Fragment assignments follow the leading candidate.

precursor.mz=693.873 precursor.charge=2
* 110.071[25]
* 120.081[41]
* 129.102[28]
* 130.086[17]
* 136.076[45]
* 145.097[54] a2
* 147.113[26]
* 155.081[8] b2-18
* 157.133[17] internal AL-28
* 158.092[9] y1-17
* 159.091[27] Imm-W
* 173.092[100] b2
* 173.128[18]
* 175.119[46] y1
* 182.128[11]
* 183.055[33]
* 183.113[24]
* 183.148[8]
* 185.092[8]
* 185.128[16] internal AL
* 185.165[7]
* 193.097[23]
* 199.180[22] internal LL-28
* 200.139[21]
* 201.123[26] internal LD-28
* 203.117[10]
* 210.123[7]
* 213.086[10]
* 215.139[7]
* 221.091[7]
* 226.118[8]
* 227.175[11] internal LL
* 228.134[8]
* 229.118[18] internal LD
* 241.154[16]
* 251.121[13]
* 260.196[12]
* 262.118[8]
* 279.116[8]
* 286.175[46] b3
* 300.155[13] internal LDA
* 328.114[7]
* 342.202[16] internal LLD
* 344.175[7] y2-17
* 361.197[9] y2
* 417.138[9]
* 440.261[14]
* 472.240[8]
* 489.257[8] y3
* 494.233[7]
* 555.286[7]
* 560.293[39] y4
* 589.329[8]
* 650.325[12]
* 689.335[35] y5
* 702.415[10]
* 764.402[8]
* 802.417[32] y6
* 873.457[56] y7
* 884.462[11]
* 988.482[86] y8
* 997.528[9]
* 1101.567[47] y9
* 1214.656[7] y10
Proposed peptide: TALLDALEAQWR
Confidence: very strong
Close rivals: none
Formula: C62H99N17O19
Neutral mass: 1385.731 Da
Residues the ladder does not order: T1-A2

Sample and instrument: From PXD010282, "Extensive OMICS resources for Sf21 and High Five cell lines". Species in the dataset: Spodoptera frugiperda and Trichoplusia ni. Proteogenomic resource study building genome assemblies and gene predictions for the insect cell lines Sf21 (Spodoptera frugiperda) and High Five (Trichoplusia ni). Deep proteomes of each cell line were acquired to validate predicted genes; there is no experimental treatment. Experimental condition: strain: Sf21; material: cells; extract: tryptic peptides, high pH reversed-phase prefractionated; method: MaxQuant Andromeda peak list, HCD FTMS. Enzymatic digestion was performed using trypsin. The software merged each recognised isotope cluster into one peak at charge 1.